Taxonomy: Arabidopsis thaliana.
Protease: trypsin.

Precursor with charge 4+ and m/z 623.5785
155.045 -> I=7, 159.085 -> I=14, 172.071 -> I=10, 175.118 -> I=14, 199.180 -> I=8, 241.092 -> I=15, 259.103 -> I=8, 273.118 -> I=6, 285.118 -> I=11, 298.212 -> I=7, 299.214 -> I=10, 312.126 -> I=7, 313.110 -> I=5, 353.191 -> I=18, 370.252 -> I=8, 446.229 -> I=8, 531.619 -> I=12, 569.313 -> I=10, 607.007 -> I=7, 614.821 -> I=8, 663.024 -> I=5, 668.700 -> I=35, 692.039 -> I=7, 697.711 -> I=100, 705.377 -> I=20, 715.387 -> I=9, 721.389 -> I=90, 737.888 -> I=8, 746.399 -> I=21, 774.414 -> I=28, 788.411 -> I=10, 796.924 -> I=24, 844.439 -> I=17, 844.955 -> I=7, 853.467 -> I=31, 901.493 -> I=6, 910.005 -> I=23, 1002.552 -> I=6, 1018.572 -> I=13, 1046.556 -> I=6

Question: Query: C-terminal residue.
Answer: Arginine [R].

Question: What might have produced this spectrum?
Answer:
1. GNSAASGQLLTPTRFVWPYGGRR (prob. 99%)

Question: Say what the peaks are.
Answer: 175.118 -> y1+; 705.377 -> y6+; 353.191 -> y6++; 446.229 -> y7++; 746.399 -> y12++; 796.924 -> y13++; 531.619 -> y13+++; 853.467 -> y14++; 569.313 -> y14+++; 910.005 -> y15++; 607.007 -> y15+++; 1002.552 -> y17++; 668.700 -> y17+++; 697.711 -> y18+++; 721.389 -> y19+++; 172.071 -> b2+; 259.103 -> b3+; 737.888 -> y12-NH3++; 788.411 -> y13-NH3++; 844.955 -> y14-NH3++; 901.493 -> y15-NH3++; 155.045 -> b2-NH3+; 241.092 -> b3-H2O+; 312.126 -> b4-H2O+; 313.110 -> b4-NH3+; 273.118 -> NSA internal